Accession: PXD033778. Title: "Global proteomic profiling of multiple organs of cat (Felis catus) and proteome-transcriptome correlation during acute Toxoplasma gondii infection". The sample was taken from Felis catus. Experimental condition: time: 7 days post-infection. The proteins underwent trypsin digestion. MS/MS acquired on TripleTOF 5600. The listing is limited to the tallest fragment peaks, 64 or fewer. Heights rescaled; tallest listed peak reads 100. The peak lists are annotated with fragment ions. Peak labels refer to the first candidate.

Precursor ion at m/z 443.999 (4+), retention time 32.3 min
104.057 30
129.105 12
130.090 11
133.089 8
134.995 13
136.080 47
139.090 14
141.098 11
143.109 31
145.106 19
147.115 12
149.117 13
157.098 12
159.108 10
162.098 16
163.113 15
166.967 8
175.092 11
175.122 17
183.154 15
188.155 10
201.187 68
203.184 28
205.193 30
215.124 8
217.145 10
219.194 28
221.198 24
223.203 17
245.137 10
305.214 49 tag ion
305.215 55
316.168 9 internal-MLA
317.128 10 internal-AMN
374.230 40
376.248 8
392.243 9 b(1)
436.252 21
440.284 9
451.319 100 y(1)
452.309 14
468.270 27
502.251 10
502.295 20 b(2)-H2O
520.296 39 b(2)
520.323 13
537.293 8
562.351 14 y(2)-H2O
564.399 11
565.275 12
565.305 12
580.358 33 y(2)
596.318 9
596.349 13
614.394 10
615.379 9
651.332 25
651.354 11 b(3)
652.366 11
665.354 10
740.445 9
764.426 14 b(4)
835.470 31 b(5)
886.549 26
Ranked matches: {"[+304.2054]-SQMLAMNIEK[+304.2054]": "high"}
Formula: C62[13C]14H133N19[15N]2O22S2
Monoisotopic mass: 1771.9786 Da
Intensity explained: 27%
Observed mass: 1771.967 Da
Order not fixed by the main ion series: M6-I8